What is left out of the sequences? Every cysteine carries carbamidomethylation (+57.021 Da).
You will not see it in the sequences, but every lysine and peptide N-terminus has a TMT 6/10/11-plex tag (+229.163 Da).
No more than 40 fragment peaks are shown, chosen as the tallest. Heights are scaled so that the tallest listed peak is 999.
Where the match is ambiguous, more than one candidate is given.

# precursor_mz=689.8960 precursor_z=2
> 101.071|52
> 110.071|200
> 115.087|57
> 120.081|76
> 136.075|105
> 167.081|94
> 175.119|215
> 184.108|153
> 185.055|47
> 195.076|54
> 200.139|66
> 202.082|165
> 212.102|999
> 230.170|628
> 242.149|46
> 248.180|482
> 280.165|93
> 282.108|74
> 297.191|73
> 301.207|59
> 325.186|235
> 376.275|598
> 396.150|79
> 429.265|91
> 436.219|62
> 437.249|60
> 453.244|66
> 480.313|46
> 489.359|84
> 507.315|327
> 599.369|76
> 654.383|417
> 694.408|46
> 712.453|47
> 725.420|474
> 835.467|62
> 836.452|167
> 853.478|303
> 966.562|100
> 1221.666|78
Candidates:
1) AQVALTEYVR 90%
PTMs: only the fixed ones
Mass error: -3.2 ppm
Share of listed intensity explained: 19%
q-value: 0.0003
Taxon: Mus musculus
Observed mass: 1377.777 Da
Peaks accounted for:
mz,ion
175.119,y1
437.249,y3
301.207,b1
429.265,b2
599.369,b4
712.453,b5
101.071,immonium Q
136.075,immonium Y
230.170,whole tag

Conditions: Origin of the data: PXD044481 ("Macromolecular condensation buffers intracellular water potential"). This one is from Mus musculus. Recorded for this sample: material: primary lung fibroblasts; tmt channels: control, hypoosmotic, hyperosmotic, low temperature, high temperature (duplicates) mixed in one run. Enzymatic digestion was performed using trypsin. Instrument used: Q Exactive. Fragmentation used: HCD.